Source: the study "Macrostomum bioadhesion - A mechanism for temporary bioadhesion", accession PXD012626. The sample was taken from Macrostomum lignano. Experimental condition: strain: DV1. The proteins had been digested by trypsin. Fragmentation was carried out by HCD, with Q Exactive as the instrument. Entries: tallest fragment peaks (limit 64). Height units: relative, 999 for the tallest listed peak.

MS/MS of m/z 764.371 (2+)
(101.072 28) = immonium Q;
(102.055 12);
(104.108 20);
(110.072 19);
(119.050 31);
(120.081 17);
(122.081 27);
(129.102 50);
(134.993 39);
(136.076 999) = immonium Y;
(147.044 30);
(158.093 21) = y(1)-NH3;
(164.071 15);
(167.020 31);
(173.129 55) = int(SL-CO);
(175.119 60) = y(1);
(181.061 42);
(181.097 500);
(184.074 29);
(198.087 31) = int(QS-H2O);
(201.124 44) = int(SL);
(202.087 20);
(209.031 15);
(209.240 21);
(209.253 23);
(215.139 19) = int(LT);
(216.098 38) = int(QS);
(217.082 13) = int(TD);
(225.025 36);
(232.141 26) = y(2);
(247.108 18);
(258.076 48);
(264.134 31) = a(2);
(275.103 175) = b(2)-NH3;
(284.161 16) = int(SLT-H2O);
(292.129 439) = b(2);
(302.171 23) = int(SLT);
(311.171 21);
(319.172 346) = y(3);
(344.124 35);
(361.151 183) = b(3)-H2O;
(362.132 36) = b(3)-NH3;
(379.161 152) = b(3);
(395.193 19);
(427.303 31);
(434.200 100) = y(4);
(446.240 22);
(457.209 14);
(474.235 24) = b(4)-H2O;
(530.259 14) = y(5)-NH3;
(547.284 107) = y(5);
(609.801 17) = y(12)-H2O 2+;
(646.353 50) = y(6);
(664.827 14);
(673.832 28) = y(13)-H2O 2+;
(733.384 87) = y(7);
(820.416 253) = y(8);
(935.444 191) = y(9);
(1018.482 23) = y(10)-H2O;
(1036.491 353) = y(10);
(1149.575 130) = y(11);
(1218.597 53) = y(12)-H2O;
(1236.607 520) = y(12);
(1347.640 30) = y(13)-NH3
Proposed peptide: YQSLTDSSVLDSGR - almost certain
Calculated monoisotopic mass: 1526.7213 Da; Bond coverage: 12 of 13; Residues the ladder does not order: Y1-Q2